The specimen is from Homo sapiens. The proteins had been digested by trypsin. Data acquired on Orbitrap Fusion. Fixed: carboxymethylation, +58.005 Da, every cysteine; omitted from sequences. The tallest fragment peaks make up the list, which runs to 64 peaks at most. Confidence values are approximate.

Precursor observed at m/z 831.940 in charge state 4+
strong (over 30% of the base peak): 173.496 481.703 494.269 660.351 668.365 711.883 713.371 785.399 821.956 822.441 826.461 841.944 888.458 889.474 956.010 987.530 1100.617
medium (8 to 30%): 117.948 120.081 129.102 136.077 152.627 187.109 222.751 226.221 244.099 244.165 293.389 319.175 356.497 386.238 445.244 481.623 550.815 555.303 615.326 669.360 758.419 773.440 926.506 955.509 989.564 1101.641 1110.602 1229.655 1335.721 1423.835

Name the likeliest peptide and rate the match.
* RNELFLDVLESVNLLM[Oxidation]SPQGQVLSAHVSGR	firm

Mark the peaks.
120.081 [imm. F], 136.077 [b2++], 187.109 [internal-SV], 319.175 [y3], 494.269 [b8++], 550.815 [b9++], 555.303 [y5], 615.326 [b10++], 660.351 [b5], 668.365 [y13++], 711.883 [y14++], 713.371 [y7], 773.440 [b6], 785.399 [y15++], 821.956 [b14++], 826.461 [y8], 841.944 [y16++], 888.458 [b7], 889.474 [y17-H2O++], 955.509 [y18++], 956.010 [y18++ isotope], 987.530 [b8], 1100.617 [b9], 1110.602 [y11], 1229.655 [b10], 1335.721 [y13]

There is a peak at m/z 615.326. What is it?
mz=615.326; ion=b10++; description=the first 10 residues (RNELFLDVLE), charge 2+

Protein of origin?
AP-2 complex subunit mu (AP2M1, Q96CW1), residues 170 to 199.

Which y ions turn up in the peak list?
y3, y5, y7, y8, y11, y13, y14, y15, y16 and y18.